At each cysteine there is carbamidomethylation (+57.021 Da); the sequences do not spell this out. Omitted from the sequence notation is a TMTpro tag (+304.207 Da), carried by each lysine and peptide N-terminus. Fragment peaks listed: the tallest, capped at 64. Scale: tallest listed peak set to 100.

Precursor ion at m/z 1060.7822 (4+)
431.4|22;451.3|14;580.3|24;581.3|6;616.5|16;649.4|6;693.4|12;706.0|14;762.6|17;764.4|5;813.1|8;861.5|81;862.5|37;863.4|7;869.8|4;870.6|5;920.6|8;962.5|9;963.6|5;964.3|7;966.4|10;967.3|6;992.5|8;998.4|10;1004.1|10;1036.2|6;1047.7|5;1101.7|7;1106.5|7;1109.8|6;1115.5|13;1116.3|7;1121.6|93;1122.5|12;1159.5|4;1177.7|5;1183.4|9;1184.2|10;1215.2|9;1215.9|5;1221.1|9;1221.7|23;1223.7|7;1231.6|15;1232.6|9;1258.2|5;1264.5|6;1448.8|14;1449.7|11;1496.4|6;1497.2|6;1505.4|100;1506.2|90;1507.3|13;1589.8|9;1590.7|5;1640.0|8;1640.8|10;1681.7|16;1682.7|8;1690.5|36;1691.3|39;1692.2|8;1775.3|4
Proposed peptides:
- GHDLSPLASDILTNTSGSMDEGDDYLPATTPALEK, probability 99%
Mods: only the fixed ones
Mass error: -0.7 ppm
Share of listed intensity explained: 51%
Backbone bonds with an ion: 18 of 34
Species: Homo sapiens
Annotated peaks:
431.4|22 = y5++;451.3|14 = y1;580.3|24 = y2;581.3|6 = y2 iso1;616.5|16 = y9++;649.4|6 = b10++;693.4|12 = y3;706.0|14 = b11++;762.6|17 = b12++;764.4|5 = y4;813.1|8 = b13++;861.5|81 = y5;862.5|37 = y5 iso1;863.4|7 = unassigned;869.8|4 = unassigned;870.6|5 = unassigned;920.6|8 = b15++;962.5|9 = y6 or y15++;963.6|5 = unassigned;964.3|7 = unassigned;966.4|10 = unassigned;967.3|6 = unassigned;992.5|8 = b17++;998.4|10 = unassigned;1004.1|10 = unassigned;1036.2|6 = b18++;1047.7|5 = unassigned;1101.7|7 = b19++;1106.5|7 = unassigned;1109.8|6 = unassigned;1115.5|13 = unassigned;1116.3|7 = unassigned;1121.6|93 = unassigned;1122.5|12 = unassigned;1159.5|4 = b20++;1177.7|5 = unassigned;1183.4|9 = unassigned;1184.2|10 = unassigned;1215.2|9 = unassigned;1215.9|5 = unassigned;1221.1|9 = unassigned;1221.7|23 = unassigned;1223.7|7 = b21++;1231.6|15 = y9;1232.6|9 = y9 iso1;1258.2|5 = unassigned;1264.5|6 = unassigned;1448.8|14 = b25++;1449.7|11 = unassigned;1496.4|6 = unassigned;1497.2|6 = unassigned;1505.4|100 = b26++;1506.2|90 = unassigned;1507.3|13 = unassigned;1589.8|9 = unassigned;1590.7|5 = unassigned;1640.0|8 = b29++;1640.8|10 = unassigned;1681.7|16 = b30-NH3++ or b30-H2O++;1682.7|8 = unassigned;1690.5|36 = b30++;1691.3|39 = unassigned;1692.2|8 = unassigned;1775.3|4 = unassigned

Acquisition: Sample organism: Homo sapiens. Conditions of this sample: material: retina (macular punch inferior to fovea); mixed in multiplex: post-mortem interval 12 h and 18 h, 7 donors; fraction: high pH fraction 25% acetonitrile. The digestion used trypsin. How were the spectra acquired? On Orbitrap Eclipse, using CID. Fragment tolerance: 0.5 m/z.